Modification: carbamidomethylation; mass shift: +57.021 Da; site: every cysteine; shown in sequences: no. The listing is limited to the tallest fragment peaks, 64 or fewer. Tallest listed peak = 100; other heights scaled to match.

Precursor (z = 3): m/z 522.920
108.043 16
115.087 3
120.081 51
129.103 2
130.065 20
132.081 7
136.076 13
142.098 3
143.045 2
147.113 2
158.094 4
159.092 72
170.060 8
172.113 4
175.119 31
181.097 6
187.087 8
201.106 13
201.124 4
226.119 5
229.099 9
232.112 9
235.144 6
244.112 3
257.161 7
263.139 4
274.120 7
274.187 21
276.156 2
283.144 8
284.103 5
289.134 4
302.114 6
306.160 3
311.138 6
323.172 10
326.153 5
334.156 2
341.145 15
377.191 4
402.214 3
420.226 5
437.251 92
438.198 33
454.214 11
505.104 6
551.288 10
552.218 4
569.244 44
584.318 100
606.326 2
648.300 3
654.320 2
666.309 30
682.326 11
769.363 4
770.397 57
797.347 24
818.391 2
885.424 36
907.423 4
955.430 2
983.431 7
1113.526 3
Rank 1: MPPQDIDWFYVR, firm
Mods: none | Formula: C74H103N17O19S | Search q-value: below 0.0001 | Precursor neutral mass: 1565.738 Da | Cleavage: one end was not made by the enzyme | Order not fixed by the main ion series: M1-P2
Ions assigned: 120.081 Imm-F, 136.076 Imm-Y, 158.094 y1-NH3+, 159.092 Imm-W, 175.119 y1+, 201.106 a2+, 226.119 PQ internal, 229.099 b2+, 235.144 YV-CO internal, 257.161 y2-NH3+, 263.139 YV internal, 274.120 DW-CO internal, 274.187 y2+, 283.144 FY-CO internal, 302.114 DW internal, 306.160 WF-CO internal, 311.138 FY internal, 323.172 PPQ internal, 326.153 b3+, 334.156 WF internal, 341.145 PQD internal, 377.191 y5-NH3++, 420.226 y3-NH3+, 437.251 y3+, 438.198 PPQD internal, 454.214 b4+, 552.218 b5-NH3+, 569.244 b5+, 584.318 y4+, 666.309 PPQDID internal, 682.326 b6+, 770.397 y5+, 797.347 b7+, 885.424 y6+, 955.430 a8+, 983.431 b8+, 1113.526 y8+

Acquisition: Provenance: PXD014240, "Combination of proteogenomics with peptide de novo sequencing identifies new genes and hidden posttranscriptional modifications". Sample from Sordaria macrospora. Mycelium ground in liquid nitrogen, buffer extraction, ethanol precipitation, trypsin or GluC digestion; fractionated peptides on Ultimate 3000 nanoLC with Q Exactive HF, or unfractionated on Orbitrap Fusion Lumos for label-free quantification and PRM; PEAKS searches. Sample conditions: strain: R19027 (wild type); genotype: wild type; genome: PRJNA391581; material: mycelium; time: 7 days; medium: BMM liquid medium; method: trypsin digestion, pH 8. Digestion enzyme: trypsin.